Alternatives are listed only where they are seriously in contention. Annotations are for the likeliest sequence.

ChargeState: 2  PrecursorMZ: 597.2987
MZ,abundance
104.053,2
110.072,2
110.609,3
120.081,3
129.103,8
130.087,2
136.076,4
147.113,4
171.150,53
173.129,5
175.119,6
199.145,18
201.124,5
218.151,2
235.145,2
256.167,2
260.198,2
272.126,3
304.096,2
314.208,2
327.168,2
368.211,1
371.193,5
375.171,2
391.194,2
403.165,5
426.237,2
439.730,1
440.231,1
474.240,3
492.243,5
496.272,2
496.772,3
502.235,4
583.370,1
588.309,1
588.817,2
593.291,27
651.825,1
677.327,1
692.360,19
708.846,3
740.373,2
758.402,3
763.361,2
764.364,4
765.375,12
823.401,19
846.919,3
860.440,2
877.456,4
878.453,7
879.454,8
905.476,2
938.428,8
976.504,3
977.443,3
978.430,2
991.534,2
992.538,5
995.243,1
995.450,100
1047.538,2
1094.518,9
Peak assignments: y1 +R = 175.119, y3 +SE = 391.194, y4 +T = 492.243, y5 +T = 593.291, y6 +V = 692.360, y7 +M = 823.401, y8 +D = 938.428, y9 +G = 995.450, y10 +V = 1094.518, b2 +VV = 199.145, b3 +G = 256.167, b4 +D = 371.193, b5 +M = 502.235, y9-H2O = 977.443, y9-NH3 = 978.430, a2 = 171.150, a5 = 474.240, int. VT-CO = 173.129, int. VT = 201.124, int. VGD = 272.126, int. GDM = 304.096, int. VGDM = 403.165, imm M = 104.053
Hits: {"VVGDMVTTSER": "almost certain"}
PTMs: none
Elemental formula: C48H84N14O19S
Calculated monoisotopic mass: 1192.5758 Da
Bond coverage: 9 of 10
From protein: Methyl-accepting chemotaxis protein (DVU_1962, Q72AN0)
Position in protein: 45-55
Species: Nitratidesulfovibrio vulgaris
Neutral mass: 1192.583 Da

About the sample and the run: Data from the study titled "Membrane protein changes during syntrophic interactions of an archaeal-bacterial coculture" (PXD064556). Species listed for the study: Nitratidesulfovibrio vulgaris str. Hildenborough and Methanococcus maripaludis S2. Digestion of the proteins employed trypsin. Instrument = Orbitrap Exploris 480; fragmentation = HCD.